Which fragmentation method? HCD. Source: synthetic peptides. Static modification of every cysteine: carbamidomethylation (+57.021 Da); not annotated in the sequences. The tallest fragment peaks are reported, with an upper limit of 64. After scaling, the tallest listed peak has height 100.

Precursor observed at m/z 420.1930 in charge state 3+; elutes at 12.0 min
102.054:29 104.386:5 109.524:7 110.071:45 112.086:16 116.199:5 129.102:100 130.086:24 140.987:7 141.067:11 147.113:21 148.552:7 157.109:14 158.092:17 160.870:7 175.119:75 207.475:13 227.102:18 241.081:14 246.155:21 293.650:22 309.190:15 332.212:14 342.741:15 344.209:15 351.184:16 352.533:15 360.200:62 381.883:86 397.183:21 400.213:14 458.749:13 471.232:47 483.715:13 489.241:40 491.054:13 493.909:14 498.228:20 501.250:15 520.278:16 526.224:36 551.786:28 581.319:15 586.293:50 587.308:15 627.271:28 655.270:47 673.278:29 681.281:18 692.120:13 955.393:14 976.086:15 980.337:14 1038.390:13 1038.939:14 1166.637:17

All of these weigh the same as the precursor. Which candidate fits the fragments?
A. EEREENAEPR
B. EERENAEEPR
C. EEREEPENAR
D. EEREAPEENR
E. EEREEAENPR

EEREEPENAR, option C. Matched fragment ions of the b and y series: 4 for A, 1 for B, 7 for C, 1 for D and 4 for E.

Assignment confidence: 99%
Matched peaks:
- a1, 102.054
- imm(R-NH3), 112.086
- y1-H2O, 157.109
- y1-NH3, 158.092
- y1, 175.119
- b2-H2O, 241.081
- y2, 246.155
- y5++, 293.650
- y3, 360.200
- b3-H2O, 397.183
- y4-H2O, 471.232
- y4, 489.241
- b4-H2O, 526.224
- y5, 586.293
- b5-H2O, 655.270
- b5, 673.278